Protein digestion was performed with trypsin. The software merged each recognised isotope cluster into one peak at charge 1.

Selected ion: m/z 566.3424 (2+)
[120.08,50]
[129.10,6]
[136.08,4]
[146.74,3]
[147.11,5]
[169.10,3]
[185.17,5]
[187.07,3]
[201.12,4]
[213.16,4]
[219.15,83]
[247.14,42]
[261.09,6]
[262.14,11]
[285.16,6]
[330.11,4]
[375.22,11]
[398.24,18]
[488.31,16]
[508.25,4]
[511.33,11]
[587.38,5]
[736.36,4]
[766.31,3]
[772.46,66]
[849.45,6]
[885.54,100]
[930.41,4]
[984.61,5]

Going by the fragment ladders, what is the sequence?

The precursor appears at m/z 566.3424 with charge 2+; its neutral mass is 1130.670 Da.

y series from the C-terminal end, starting value H2O + H+ (19.018):
y1 147.11: +128.09 = K
y2 262.14: +115.03 = D
y3 375.22: +113.08 = L/I
y4 488.31: +113.09 = L/I
y5 587.38: +99.07 = V
y7 772.46: +185.08 = possibly A + N, or G + Q (order not shown)
y8 885.54: +113.08 = L/I
y9 984.61: +99.07 = V
Interval from the last y ion to the full peptide (MH+): 147.07 = F

These singly charged ions give only part of the sequence: FVL(185.08 Da)VLLDK. Any L could be I.

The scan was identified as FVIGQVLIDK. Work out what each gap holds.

185.08 = GQ (calculated 185.080)
Calculated mass 1130.670 Da; observed 1130.670 Da.

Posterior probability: 0.99
Peak labels: 147.11 = y1, 262.14 = y2, 375.22 = y3, 488.31 = y4, 587.38 = y5, 772.46 = y7, 885.54 = y8, 984.61 = y9, 247.14 = b2, 129.10 = y1-H2O, 219.15 = a2, 185.17 = internal VI-CO, 213.16 = internal VI, 285.16 = internal GQV, 398.24 = internal VIGQ, 120.08 = immonium F